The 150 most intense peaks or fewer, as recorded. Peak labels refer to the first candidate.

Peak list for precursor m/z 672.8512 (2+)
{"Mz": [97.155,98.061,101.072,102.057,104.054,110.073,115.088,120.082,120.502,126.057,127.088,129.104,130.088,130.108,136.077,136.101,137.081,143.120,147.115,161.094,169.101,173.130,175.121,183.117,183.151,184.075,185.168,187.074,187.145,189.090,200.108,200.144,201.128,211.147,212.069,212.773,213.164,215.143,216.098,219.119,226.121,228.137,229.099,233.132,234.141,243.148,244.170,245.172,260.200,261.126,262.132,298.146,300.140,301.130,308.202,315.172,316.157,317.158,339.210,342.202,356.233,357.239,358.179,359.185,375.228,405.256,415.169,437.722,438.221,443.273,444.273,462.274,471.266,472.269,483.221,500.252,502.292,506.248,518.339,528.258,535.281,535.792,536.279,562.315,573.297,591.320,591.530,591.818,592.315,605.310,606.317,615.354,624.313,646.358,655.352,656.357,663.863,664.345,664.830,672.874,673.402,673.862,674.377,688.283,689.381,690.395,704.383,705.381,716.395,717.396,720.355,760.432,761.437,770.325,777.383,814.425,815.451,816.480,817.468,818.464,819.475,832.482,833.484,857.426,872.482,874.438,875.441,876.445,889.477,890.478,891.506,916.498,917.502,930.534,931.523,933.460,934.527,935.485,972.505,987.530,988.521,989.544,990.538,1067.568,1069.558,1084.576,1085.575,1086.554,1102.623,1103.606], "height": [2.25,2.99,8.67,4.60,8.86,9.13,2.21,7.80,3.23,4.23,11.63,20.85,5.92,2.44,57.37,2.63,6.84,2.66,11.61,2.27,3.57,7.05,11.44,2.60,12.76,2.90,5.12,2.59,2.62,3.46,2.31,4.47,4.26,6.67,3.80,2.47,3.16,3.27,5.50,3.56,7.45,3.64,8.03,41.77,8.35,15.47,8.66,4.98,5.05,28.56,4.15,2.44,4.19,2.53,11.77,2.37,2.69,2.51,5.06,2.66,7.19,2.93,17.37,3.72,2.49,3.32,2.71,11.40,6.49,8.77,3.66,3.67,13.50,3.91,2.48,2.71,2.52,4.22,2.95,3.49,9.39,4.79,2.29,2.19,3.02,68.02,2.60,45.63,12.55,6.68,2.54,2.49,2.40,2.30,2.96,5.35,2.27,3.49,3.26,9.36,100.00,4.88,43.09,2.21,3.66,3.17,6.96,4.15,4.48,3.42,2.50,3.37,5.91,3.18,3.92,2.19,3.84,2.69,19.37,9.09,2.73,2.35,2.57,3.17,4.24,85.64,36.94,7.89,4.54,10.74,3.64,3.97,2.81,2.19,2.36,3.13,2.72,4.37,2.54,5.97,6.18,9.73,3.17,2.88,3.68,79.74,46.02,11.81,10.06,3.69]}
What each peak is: 874.44 -> y8; 1084.58 -> y10; 591.32 -> y5; 136.08 -> imm. Y; 1085.58 -> y10 13C; 233.13 -> a2; 875.44 -> y8 13C; 261.13 -> b2; 358.18 -> b3; 471.27 -> b4; 183.15 -> int PI-CO; 308.20 -> int PPI; 175.12 -> y1; 437.72 -> y8^2; 443.27 -> a4; 876.45 -> y8 13C2; 137.08 -> imm. Y 13C; 211.15 -> int PI; 438.22 -> y8^2 13C; 987.53 -> y9; 102.06 -> imm. E; 262.13 -> b2 13C; 777.38 -> y7; 472.27 -> b4 13C; 359.19 -> b3 13C; 462.27 -> y4; 444.27 -> a4 13C; 664.35 -> prec-NH3^2; 405.26 -> int PPIP; 187.07 -> int GE; 720.36 -> y6
Plausible peptides:
* YPPIPGEESSLR (99%)
Modified residues: none | Calculated monoisotopic mass: 1343.6721 Da | Precursor mass error: +11.7 ppm | Observed mass: 1343.688 Da

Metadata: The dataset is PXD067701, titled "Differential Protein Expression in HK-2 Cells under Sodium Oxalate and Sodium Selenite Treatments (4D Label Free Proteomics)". The biological source of the sample is Homo sapiens. Recorded for this sample: strain: HK-2; material: cells. Enzymatic digestion was performed using trypsin. Data were collected with HCD fragmentation on Q Exactive.